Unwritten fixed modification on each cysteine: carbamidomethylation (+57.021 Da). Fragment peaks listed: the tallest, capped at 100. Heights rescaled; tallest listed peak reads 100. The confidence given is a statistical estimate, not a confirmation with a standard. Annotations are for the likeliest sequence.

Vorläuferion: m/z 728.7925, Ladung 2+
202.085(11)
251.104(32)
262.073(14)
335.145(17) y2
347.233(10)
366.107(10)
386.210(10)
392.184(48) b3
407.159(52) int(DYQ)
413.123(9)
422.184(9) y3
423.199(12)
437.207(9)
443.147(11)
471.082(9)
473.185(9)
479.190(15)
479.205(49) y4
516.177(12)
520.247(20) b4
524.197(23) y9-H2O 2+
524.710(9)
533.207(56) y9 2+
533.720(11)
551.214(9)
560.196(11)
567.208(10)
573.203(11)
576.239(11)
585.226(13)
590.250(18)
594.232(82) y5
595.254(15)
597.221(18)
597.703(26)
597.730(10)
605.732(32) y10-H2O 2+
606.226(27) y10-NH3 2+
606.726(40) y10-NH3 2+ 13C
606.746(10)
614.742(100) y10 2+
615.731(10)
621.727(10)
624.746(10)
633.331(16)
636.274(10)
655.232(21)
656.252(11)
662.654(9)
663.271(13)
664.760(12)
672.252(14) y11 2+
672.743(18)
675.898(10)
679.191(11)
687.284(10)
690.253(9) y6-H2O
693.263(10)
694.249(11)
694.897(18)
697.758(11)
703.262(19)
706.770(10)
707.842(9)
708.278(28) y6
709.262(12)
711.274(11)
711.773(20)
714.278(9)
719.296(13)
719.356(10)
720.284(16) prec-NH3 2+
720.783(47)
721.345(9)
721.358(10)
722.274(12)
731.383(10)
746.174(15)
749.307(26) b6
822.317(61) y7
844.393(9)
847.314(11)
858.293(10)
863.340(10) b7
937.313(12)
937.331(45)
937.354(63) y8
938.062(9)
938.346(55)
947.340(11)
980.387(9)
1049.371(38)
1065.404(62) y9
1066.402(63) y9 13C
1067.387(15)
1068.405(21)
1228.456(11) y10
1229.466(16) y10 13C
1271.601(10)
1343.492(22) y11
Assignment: IDYQDNNDGSCR (prob. 99%)
PTMs: only the fixed ones | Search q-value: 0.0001 | Neutral mass: 1455.570 Da | Stretches of unproven order: C11-R12

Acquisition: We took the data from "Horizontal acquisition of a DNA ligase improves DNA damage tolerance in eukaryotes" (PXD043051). The biological material was derived from Adineta vaga. Experimental condition: material: whole animal soluble protein extract. Digestion enzyme: trypsin. Source instrument: timsTOF Pro.